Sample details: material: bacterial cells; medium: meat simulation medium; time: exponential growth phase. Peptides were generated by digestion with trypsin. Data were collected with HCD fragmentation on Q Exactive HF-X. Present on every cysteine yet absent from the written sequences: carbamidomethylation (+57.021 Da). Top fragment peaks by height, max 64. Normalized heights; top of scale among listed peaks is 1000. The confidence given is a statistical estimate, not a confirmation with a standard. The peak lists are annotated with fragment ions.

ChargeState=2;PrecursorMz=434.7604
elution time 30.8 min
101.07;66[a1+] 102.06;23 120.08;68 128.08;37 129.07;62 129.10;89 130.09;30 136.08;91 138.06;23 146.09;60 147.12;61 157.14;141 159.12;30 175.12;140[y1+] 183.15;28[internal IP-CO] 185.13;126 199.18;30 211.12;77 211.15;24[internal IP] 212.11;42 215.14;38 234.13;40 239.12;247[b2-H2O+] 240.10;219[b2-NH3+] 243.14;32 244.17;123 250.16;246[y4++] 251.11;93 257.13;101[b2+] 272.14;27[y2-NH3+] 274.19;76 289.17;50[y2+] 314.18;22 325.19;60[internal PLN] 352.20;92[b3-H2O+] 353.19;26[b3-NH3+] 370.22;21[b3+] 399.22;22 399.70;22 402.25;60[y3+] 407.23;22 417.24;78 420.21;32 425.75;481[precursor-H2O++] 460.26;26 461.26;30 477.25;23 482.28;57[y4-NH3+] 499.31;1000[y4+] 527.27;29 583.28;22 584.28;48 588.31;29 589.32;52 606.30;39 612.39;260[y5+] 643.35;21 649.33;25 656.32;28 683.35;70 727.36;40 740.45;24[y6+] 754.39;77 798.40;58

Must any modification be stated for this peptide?
Nope.

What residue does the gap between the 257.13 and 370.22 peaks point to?
The gap is 113.09, which matches leucine or isoleucine (L/I), residue mass 113.08.

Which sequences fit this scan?
QQIPLNR (high)

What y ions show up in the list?
y1, y2, y3, y4, y5 and y6.

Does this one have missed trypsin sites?
No site was missed.

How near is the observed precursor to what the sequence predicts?
m/z calculated: 434.7536. Resulting error: +15.6 ppm.